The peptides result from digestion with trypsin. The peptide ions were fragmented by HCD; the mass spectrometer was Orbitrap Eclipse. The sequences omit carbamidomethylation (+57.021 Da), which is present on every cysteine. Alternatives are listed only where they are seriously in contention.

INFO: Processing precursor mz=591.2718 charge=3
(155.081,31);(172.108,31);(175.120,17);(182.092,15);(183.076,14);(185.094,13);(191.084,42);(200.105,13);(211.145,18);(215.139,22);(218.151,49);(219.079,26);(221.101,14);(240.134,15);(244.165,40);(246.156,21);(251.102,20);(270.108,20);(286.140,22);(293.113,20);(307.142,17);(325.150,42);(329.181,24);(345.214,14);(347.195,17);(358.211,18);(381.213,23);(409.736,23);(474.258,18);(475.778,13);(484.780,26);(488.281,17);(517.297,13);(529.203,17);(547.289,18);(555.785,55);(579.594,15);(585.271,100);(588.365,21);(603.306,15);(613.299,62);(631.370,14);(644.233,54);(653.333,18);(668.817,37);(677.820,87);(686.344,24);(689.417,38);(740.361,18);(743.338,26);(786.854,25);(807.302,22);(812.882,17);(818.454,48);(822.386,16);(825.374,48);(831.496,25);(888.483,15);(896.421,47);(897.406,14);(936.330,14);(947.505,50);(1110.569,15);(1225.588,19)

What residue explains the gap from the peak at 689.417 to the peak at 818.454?
The spacing comes out at 129.037. That corresponds to glutamate (E), residue mass 129.043.

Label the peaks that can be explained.
172.11,a2
182.09,b2-H2O
183.08,b2-NH3
191.08,internal SM-CO
200.11,b2
215.14,internal TI
218.15,y2
219.08,internal SM
270.11,b3-NH3
293.11,internal YE
329.18,y3-H2O
345.21,y6 2+
347.20,y3
409.74,y7 2+
474.26,y8 2+
529.20,b5-H2O
555.79,y9 2+
585.27,precursor-H2O 3+
588.37,y5
613.30,y10 2+
644.23,b6-H2O
668.82,y11-H2O 2+
677.82,y11 2+
689.42,y6
743.34,y12 2+
786.85,y13 2+
807.30,b7-H2O
818.45,y7
822.39,y14 2+
936.33,b8-H2O
947.51,y8
1110.57,y9
1225.59,y10

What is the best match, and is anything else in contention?
QASMEDYEETIKEAK 99%

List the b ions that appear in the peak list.
b2.

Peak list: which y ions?
y2, y3, y5, y6, y7, y8, y9, y10, y11, y12, y13 and y14.